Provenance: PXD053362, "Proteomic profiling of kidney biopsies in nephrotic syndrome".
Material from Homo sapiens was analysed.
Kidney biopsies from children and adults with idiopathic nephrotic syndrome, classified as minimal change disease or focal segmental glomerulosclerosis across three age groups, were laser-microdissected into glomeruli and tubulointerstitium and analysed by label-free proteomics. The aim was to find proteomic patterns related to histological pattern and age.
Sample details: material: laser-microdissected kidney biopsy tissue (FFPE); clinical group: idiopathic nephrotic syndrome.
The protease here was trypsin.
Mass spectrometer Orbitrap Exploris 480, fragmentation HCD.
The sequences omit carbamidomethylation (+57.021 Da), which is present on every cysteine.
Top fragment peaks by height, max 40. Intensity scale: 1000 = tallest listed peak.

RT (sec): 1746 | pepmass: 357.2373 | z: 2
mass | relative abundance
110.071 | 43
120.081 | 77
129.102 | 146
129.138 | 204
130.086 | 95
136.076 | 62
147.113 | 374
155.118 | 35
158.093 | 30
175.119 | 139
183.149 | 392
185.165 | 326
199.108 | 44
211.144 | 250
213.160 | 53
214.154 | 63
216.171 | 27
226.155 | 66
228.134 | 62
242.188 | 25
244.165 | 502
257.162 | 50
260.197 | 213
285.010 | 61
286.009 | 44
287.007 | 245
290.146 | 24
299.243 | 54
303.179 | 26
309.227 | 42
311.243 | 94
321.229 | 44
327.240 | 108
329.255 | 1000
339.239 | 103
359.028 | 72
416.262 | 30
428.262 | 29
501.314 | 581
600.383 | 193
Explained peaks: y1+ +R at 175.119 | y5+ at 501.314 | y6+ +V at 600.383 | b2+ +IV at 213.160 | y1-NH3+ at 158.093 | y2-NH3+ at 257.162 | a2+ at 185.165 | a3+ at 242.188 | int. VGA at 228.134
Best match: IVGAVVR 0.90
Mods: none
Cleavages seen: 3 of 6
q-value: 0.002
Protein: Leucine-rich repeat-containing protein 47 (LRRC47, Q8N1G4)
Observed mass: 712.460 Da
Order taken from the database: G3-V6